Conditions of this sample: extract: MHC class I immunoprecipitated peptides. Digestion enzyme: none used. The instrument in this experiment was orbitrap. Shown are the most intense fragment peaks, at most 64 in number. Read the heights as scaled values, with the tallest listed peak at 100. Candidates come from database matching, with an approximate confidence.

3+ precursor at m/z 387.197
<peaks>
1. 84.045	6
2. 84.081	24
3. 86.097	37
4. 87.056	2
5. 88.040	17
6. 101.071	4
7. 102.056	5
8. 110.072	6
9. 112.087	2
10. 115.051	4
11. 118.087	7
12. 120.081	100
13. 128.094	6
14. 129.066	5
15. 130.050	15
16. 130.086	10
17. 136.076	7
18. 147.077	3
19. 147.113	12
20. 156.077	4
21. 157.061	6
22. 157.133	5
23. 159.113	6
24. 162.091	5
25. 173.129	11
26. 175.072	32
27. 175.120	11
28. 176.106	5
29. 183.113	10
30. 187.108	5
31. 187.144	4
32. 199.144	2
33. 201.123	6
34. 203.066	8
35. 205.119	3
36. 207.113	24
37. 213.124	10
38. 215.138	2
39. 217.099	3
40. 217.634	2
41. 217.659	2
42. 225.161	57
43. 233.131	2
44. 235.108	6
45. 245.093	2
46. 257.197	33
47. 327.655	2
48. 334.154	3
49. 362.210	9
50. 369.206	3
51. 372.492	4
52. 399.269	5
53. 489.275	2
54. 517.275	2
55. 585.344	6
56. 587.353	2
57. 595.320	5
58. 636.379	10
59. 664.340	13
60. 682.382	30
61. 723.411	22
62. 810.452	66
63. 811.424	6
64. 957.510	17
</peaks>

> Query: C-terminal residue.
K, lysine.

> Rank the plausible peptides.
DSFSSSRVFK (probable, 95%)

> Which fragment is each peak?
84.08	K-NH3 immonium
88.04	a(1)
112.09	R-NH3 immonium
120.08	F immonium
130.09	y(1)-NH3
147.11	y(1)
175.07	a(2)
203.07	b(2)
207.11	int(SF-CO)
217.10	int(SF-H2O)
235.11	int(SF)
362.21	y(6)++
636.38	y(5)
723.41	y(6)
810.45	y(7)
957.51	y(8)

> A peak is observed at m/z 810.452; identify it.
Peak m/z 810.452 -> y(7): the last 7 residues (SSSRVFK), charge 1+.